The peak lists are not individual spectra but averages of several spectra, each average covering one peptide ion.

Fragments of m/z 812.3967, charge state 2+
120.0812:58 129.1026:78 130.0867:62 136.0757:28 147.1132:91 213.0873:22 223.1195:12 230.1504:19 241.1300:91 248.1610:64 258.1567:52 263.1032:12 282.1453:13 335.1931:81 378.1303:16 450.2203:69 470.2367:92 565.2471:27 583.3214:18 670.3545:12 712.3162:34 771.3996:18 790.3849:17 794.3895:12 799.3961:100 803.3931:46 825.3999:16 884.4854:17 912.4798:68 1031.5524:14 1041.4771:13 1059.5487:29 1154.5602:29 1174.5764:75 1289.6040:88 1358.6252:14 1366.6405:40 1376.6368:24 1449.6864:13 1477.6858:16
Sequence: TRPDLSEIFDDSTK 99%
Elemental formula: C69H110N18O27; Backbone bonds with an ion: 11 of 13; Order not shown by the fragments: T1-R2, P3-D4
Interpreted peaks: 799.3961 is b7+, 470.2367 is b4+, 147.1132 is y1+, 241.1300 is b2-NH3+, 1289.6040 is b11+, 335.1931 is y3+, 129.1026 is y1-H2O+, 1174.5764 is b10+, 450.2203 is y4+, 912.4798 is b8+, 248.1610 is y2+, 130.0867 is y1-NH3+, 120.0812 is imm. F, 258.1567 is b2+, 803.3931 is prec-H2O++, 1366.6405 is y12+, 712.3162 is y6+, 1059.5487 is b9+, 1154.5602 is y10+, 565.2471 is y5+, 1376.6368 is b12+, 213.0873 is PD internal, 230.1504 is y2-H2O+, 771.3996 is a7+, 583.3214 is b5+, 884.4854 is a8+, 1477.6858 is b13+, 825.3999 is y7+, 378.1303 is FDD internal, 1031.5524 is a9+, 1358.6252 is b12-H2O+, 1449.6864 is a13+, 1041.4771 is y9+, 263.1032 is FD internal, 670.3545 is b6+

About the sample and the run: Species sampled: Escherichia coli. Spectra were acquired by HCD fragmentation.